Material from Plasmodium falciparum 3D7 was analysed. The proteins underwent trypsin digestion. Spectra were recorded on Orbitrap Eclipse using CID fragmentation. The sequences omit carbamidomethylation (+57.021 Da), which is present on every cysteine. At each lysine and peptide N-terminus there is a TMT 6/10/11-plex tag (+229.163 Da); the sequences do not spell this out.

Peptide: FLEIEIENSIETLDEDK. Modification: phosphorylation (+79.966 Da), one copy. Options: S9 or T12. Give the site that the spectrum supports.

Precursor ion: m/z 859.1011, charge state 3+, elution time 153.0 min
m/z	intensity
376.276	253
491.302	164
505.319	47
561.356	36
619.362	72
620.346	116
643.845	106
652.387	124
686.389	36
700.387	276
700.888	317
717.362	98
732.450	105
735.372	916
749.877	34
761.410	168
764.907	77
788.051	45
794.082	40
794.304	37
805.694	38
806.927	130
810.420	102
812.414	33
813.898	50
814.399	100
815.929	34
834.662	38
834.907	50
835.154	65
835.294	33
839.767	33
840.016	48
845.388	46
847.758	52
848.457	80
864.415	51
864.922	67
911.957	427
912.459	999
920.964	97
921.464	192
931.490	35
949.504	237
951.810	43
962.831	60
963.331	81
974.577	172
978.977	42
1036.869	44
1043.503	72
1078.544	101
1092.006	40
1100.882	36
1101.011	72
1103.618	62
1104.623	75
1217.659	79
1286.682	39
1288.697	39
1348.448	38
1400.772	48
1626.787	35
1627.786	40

The evidence from y6 at 949.504, y7 at 1078.544 and b11 at 1626.787 fits S9 and not T12. The site is S9, and the peptide is written FLEIEIENS[Phospho]IETLDEDK.

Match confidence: 99%
Fragment ions:
* 735.372 = y4
* 376.276 = y1
* 949.504 = y6
* 974.577 = b6
* 491.302 = y2
* 620.346 = y3
* 732.450 = b4
* 1078.544 = y7
* 717.362 = y4-H2O
* 848.457 = y5
* 1217.659 = b8
* 1104.623 = b7 iso1
* 619.362 = b3
* 1103.618 = b7
* 1627.786 = b11 iso1
* 1286.682 = b9-H3PO4
* 931.490 = y6-H2O
* 1626.787 = b11